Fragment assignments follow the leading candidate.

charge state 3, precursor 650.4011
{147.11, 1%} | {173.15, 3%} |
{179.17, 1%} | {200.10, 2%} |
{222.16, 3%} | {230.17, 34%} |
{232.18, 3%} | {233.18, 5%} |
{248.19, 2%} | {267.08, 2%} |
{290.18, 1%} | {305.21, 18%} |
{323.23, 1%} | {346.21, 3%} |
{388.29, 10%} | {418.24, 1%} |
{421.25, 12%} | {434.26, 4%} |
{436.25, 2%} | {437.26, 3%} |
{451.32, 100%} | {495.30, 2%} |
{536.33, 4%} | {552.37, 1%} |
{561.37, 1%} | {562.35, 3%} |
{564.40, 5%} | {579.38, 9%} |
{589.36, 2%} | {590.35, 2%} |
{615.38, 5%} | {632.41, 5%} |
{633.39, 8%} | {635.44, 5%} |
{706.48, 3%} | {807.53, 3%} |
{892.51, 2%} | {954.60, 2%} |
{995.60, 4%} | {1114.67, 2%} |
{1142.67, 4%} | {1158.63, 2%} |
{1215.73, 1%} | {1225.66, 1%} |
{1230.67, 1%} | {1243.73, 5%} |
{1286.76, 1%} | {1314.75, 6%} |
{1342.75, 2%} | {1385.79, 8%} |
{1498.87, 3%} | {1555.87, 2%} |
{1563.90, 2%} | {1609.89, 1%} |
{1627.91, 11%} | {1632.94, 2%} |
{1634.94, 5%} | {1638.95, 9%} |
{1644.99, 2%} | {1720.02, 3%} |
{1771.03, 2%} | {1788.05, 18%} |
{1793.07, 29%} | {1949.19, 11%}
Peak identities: 451.32 (y(1) +K(tmtpro)), 564.40 (y(2) +L), 635.44 (y(3) +A), 706.48 (y(4) +A), 807.53 (y(5) +T), 954.60 (y(6) +F), 434.26 (b(1) +(tmtpro)-E), 995.60 (b(3) +K(tmtpro)E), 1142.67 (b(4) +F), 1243.73 (b(5) +T), 1314.75 (b(6) +A), 1385.79 (b(7) +A), 1498.87 (b(8) +L), 1114.67 (a(4)), 1215.73 (a(5)), 1286.76 (a(6)), 1949.19 (prec), 305.21 (whole tag)
Leading candidate: (tmtpro)-EK(tmtpro)EFTAALK(tmtpro)
Estimated probability: 99%
Molecular formula: C71[13C]21H152N14[15N]6O24
Protein match: Aldehyde dehydrogenase (ALDH3A2, A0A9F3QRN0)
Location: 41-49
Precursor neutral mass: 1948.181 Da
Stretches of unproven order: K2-E3

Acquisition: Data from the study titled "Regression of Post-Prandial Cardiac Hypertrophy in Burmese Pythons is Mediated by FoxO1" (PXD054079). The sample was taken from Python bivittatus. Protease for the digest: trypsin. Measured on Q Exactive HF-X. Multiply charged fragments may be listed at their singly charged m/z, since the data were charge-deconvoluted.